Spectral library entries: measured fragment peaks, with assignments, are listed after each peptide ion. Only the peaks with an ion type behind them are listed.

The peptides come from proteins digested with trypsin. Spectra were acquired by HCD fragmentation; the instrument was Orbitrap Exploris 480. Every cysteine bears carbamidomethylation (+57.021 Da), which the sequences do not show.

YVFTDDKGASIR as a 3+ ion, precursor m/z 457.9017
136.075;100 imm(Y), 235.143;39 a_2, 120.080;36 imm(F), 503.292;27 y_5,
175.118;26 y_1, 481.748;16 y_9++, 861.439;15 y_8, 555.282;14 y_10++,
746.411;9 y_7, 962.488;9 y_9, 373.713;7 y_7++
Probability: 99%

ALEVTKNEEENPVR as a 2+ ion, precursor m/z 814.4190
986.451;100 y_8, 1215.593;98 y_10, 185.128;89 b_2, 314.170;83 b_3,
157.133;54 a_2, 1114.545;50 y_9, 1314.660;30 y_11, 872.410;27 y_7,
175.119;22 y_1, 485.281;22 y_4, 608.300;21 y_10++, 805.906;21 precursor-NH3++,
743.365;20 y_6, 230.148;20 internal TK, 722.356;19 y_12++, 371.239;19 y_3,
1443.706;18 y_12, 805.409;15 precursor-H2O++, 657.835;14 y_11++, 557.777;14 y_9++,
614.322;14 y_5, 201.123;13 internal VT, 243.133;13 internal LE, 413.238;13 b_4,
969.418;11 y_8-NH3, 1198.568;10 y_10-NH3, 713.349;10 y_12-H2O++, 514.284;10 b_5,
778.898;9 y_13++, 354.215;7 y_3-NH3, 229.118;6 internal EV, 756.427;6 b_7,
212.103;6 internal NP, 385.241;6 a_4, 649.321;5 y_11-NH3++, 286.175;5 a_3,
1197.573;5 y_10-H2O
Probability: 99%

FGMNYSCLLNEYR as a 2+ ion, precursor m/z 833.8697
1054.488;100 y_8, 136.075;94 imm(Y), 120.080;81 imm(F), 967.457;41 y_7,
694.348;40 y_5, 1217.555;40 y_9, 1331.594;32 y_10, 175.118;31 y_1,
581.263;27 y_4, 205.096;25 b_2, 338.179;23 y_2, 807.432;22 y_6,
216.096;17 internal NE-CO, 228.133;16 internal LN, 246.091;13 internal MN, 250.118;12 internal NY-CO,
200.138;12 internal LN-CO, 278.112;11 internal NY, 244.092;11 internal NE, 133.042;10 imm(C(cam))
Probability: 99%

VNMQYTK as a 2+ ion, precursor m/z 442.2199
129.102;100 y_1-H2O, 147.113;78 y_1, 136.076;67 imm(Y), 784.360;54 y_6,
411.223;48 y_3, 130.086;47 y_1-NH3, 670.321;44 y_5, 248.161;35 y_2,
214.119;34 b_2, 767.338;34 y_6-NH3, 374.148;26 internal NMQ, 186.123;24 a_2,
197.092;23 b_2-NH3, 522.257;21 y_4-NH3, 539.287;17 y_4, 521.271;11 y_4-H2O
Probability: 99%